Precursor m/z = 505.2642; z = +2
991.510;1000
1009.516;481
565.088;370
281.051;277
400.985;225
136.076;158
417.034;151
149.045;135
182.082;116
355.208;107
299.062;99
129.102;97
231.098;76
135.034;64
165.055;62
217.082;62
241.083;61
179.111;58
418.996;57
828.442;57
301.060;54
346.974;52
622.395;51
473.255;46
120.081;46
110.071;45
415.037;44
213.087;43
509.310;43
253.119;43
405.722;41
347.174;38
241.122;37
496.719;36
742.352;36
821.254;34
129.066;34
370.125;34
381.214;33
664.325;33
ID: EEELKKAY (prob. 0.99)
Modified residues: none | Theoretical neutral mass: 1008.5128 Da | Error: +1.1 ppm | Explained intensity: 26% | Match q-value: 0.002 | From protein: DnaJ homolog subfamily C member 21 (DNAJC21, Q5F1R6) | Position in protein: 16-23
Fragment annotation: 136.076 Y immonium; 182.082 y1; 231.098 a2; 241.083 b2-H2O; 253.119 y2; 370.125 b3-H2O; 381.214 y3; 405.722 b7-H2O++; 509.310 y4; 622.395 y5; 828.442 b7; 1009.516 parent

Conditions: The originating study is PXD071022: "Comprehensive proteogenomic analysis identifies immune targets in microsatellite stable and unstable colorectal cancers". Source species: Homo sapiens. Enzyme field: none; sample not digested. Instrument for these spectra: Orbitrap Ascend.